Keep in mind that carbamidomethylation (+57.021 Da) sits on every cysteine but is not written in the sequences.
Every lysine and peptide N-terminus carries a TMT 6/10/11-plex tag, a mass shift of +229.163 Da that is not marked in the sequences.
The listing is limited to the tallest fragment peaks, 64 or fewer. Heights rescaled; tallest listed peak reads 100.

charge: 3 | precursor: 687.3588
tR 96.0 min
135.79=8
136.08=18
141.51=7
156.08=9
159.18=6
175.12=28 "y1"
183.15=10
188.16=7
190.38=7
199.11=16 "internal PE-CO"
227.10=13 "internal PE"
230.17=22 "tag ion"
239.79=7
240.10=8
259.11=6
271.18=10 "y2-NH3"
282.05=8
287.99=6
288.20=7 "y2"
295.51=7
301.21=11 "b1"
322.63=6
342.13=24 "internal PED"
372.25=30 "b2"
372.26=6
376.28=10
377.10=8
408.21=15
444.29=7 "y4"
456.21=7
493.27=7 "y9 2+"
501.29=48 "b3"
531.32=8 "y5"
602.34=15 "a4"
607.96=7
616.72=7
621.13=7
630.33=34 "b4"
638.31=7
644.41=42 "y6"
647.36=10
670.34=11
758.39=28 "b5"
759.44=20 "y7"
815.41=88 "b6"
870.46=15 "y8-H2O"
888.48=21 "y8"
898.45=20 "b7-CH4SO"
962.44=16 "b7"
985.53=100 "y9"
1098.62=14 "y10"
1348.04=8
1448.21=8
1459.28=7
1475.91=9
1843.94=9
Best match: AAEEQGM[Oxidation]LPEDLSGVIR
Match probability: 0.99
PTMs: oxidation on M7 | Elemental formula: C84[13C]4H147N22[15N]O31S | Matched intensity: 71% | Bonds covered: 15 of 16 | From protein: Guanine nucleotide-binding protein G(i) subunit alpha-2 (Gnai2, P08752) | Taxon: Mus musculus | Neutral mass: 2059.055 Da | Termini: one end was not made by the enzyme | Order not fixed by the main ion series: G14-V15

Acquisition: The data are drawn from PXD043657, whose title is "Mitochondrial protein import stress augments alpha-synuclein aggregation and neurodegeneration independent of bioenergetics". In terms of species, the sample is from Mus musculus. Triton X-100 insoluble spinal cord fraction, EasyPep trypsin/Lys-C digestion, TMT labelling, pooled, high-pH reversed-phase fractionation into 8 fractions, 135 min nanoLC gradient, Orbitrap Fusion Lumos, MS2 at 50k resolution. Sample details: material: spinal cord, Triton X-100 insoluble fraction; extract: 0.5% Triton X-100 insoluble fraction. Protease: trypsin. Acquisition was done on Orbitrap Fusion Lumos.